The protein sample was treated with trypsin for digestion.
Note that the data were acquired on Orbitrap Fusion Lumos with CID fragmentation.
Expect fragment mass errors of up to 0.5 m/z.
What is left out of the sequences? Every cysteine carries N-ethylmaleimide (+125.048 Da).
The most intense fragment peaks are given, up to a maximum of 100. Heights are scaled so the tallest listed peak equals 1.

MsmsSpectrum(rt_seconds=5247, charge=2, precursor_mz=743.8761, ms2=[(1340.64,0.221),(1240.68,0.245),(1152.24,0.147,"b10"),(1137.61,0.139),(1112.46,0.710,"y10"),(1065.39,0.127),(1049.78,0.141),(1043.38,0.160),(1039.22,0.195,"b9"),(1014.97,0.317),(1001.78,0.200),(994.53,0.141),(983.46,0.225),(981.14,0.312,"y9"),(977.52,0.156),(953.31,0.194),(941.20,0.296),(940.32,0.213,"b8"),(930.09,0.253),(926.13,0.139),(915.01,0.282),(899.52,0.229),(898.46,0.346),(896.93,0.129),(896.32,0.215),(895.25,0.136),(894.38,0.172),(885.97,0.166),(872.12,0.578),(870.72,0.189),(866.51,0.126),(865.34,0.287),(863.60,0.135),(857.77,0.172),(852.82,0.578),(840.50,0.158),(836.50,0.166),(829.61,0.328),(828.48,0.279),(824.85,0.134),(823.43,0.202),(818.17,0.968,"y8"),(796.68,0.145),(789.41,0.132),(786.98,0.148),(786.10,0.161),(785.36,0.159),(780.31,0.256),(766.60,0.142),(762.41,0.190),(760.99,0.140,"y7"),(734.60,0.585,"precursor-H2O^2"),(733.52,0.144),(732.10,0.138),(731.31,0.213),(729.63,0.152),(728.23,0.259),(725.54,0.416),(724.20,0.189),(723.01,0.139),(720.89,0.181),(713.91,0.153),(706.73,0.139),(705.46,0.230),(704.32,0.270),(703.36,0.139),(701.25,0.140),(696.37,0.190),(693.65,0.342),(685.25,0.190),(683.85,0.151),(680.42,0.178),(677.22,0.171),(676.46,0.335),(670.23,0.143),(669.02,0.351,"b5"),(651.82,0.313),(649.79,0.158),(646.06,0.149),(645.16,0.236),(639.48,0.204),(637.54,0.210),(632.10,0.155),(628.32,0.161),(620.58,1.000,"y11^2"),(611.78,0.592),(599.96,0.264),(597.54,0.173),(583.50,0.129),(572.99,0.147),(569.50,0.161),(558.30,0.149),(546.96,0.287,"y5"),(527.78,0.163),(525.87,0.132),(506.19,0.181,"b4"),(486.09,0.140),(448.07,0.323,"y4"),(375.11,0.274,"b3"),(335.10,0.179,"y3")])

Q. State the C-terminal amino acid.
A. K = lysine.

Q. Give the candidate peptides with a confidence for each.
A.
1) FVQMYGDVVLGMK: very high, 99%

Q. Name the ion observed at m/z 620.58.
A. The ion observed at m/z 620.58 is y11^2. It represents the last 11 residues (QMYGDVVLGMK), charge 2+.

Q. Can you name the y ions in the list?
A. y3, y4, y5, y7, y8, y9, y10 and y11.

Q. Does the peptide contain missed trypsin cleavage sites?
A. The peptide contains none.

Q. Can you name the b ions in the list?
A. b3, b4, b5, b8, b9 and b10.